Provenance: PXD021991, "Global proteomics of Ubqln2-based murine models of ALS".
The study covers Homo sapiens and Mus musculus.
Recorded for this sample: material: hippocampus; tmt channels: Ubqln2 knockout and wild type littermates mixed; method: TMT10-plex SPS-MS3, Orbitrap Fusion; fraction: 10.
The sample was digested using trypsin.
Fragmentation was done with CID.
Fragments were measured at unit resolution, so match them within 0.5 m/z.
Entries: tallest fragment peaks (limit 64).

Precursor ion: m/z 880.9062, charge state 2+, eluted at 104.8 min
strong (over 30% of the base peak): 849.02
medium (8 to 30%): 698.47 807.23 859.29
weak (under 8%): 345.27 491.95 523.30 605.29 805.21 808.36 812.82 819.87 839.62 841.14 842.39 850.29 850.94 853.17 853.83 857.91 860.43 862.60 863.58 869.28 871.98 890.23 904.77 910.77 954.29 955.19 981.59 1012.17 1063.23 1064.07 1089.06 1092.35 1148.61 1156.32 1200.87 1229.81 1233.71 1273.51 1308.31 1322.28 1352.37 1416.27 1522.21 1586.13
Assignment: (tmt)-DFLSDMAM(ox)SEVDR
Posterior probability: 0.70
Lower-ranked matches: (tmt)-DFLSDM(ox)AMSEVDR 0.20
The site of the modification is ambiguous.
Observed mass: 1759.798 Da
Labelled peaks, assuming the first: [(807.23, "b(5)"), (808.36, "b(5) isotope"), (871.98, "parent-H2O²⁺"), (954.29, "y(8)"), (955.19, "y(8) isotope")]